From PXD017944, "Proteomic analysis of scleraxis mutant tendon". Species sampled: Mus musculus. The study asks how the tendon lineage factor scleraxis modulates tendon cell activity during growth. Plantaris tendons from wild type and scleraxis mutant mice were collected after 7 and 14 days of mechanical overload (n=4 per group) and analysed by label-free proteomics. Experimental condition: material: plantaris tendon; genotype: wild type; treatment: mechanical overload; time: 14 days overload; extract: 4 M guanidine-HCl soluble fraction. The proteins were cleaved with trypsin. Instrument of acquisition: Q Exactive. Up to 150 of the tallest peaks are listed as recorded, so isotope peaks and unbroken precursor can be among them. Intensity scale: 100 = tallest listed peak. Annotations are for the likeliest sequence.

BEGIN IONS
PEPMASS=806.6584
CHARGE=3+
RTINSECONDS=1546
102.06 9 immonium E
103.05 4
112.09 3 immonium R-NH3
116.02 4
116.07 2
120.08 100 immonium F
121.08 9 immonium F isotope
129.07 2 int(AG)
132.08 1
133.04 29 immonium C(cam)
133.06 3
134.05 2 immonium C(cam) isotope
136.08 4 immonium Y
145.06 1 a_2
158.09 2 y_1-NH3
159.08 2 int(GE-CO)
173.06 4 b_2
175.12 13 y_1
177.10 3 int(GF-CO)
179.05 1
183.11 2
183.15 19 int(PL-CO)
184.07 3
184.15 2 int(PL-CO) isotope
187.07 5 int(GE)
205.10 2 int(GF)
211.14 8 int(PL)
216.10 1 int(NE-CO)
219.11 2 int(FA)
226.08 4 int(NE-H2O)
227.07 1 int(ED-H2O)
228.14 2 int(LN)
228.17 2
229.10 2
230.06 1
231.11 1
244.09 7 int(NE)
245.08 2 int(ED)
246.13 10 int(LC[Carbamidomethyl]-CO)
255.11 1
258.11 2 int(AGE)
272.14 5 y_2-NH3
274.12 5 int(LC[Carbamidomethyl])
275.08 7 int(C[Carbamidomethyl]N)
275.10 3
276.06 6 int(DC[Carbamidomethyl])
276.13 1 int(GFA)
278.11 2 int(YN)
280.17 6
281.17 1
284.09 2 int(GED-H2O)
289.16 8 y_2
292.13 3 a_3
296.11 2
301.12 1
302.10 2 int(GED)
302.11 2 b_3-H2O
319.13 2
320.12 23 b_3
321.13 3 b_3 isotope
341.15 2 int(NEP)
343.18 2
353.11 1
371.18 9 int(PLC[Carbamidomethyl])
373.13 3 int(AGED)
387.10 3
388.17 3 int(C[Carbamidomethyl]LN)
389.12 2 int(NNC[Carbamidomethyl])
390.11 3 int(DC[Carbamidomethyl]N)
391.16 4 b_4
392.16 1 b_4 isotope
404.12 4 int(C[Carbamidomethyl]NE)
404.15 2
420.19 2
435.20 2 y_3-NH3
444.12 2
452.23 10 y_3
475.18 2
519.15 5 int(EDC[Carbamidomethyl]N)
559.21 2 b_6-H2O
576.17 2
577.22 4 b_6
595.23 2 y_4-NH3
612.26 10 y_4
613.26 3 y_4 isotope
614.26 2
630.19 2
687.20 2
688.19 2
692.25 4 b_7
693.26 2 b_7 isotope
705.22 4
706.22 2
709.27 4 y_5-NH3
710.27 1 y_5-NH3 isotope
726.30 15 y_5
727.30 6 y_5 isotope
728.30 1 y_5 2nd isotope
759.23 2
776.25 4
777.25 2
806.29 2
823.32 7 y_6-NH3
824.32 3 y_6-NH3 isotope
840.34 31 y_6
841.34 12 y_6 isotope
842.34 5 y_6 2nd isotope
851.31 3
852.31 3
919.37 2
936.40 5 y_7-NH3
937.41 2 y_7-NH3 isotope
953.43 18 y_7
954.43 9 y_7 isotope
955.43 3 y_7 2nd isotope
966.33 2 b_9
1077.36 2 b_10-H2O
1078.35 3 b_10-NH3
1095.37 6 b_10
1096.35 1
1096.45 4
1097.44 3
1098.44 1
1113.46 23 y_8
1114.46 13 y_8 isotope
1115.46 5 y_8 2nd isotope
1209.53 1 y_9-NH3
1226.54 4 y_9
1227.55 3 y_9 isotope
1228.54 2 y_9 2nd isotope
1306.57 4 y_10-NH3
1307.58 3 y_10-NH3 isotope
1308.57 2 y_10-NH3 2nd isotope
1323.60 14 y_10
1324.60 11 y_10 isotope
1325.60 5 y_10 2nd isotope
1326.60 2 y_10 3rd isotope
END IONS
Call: DGFAGEDC[Carbamidomethyl]NEPLC[Carbamidomethyl]LNNC[Carbamidomethyl]YNR
Posterior probability: 99%
Elemental formula: C97H144N30O37S3
Theoretical neutral mass: 2416.9471 Da
Mass error: +2.6 ppm
Matched intensity: 87%
Backbone bonds with an ion: 16 of 19
Protein: Tenascin (Tnc, Q80YX1)
Protein's organism: Mus musculus
Precursor neutral mass: 2416.953 Da
Order not fixed by the main ion series: D1-G2, G5-E6, C8-N9